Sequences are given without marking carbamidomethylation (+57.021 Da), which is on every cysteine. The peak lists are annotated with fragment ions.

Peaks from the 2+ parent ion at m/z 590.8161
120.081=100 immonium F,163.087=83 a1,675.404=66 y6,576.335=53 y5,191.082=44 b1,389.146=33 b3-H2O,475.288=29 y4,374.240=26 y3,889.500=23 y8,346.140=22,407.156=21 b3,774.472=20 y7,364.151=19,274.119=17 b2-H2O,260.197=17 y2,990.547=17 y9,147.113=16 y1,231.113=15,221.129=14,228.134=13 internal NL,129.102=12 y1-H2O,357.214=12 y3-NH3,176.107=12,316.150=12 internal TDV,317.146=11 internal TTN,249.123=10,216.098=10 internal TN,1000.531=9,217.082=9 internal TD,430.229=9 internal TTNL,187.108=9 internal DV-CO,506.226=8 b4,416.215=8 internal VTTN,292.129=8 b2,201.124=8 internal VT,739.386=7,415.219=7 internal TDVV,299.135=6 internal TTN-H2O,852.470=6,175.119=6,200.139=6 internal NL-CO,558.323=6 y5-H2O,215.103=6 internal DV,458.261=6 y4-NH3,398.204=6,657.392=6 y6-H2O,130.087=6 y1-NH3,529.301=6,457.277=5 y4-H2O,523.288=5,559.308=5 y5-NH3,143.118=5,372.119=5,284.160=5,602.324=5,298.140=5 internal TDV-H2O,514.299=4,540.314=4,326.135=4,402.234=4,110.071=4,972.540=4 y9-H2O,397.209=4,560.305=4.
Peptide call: (+43.01)-FTDVVTTNLK [0.99]
Chemical formula: C52H85N13O18
Theoretical neutral mass: 1179.6136 Da
Precursor mass error: +3.5 ppm
Share of listed intensity explained: 80%
Measured neutral mass: 1179.618 Da
Order not fixed by the main ion series: none

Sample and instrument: The sample derives from Homo sapiens. Fragmentation = HCD.